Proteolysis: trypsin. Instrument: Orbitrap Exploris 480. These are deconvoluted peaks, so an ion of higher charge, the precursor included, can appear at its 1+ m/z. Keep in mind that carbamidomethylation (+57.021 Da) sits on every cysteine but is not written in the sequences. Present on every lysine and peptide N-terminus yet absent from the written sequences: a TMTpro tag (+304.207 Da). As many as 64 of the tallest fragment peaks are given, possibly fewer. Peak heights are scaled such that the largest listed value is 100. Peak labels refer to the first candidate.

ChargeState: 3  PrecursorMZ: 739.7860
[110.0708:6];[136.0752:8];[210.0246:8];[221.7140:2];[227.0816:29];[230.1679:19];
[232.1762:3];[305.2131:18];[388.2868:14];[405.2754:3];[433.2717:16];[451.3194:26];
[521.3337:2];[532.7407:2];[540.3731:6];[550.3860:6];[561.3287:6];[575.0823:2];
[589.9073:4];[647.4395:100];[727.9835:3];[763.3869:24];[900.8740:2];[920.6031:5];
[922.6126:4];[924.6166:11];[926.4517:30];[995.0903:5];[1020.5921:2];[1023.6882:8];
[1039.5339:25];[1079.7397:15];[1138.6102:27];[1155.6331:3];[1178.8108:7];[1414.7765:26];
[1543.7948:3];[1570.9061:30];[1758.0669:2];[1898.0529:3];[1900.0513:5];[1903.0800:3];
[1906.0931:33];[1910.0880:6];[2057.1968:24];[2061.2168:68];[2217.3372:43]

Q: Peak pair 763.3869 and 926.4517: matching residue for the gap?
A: The two peaks differ by 163.0648; this matches tyrosine (Y), residue mass 163.0633.

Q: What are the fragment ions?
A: 647.44 y3, 2217.34 precursor, 926.45 b6, 1570.91 b9, 1138.61 b8, 451.32 y1, 1039.53 b7, 763.39 b5, 305.21 intact tag, 433.27 b1, 1079.74 y4, 136.08 immonium Y, 1178.81 y5, 550.39 y2, 540.37 y4(2+), 561.33 b3, 589.91 y5(2+), 405.28 a1, 727.98 y7(2+)

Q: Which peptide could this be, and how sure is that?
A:
1. QGASDYIVKPVK	0.99

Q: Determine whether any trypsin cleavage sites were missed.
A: Missed cleavages: none.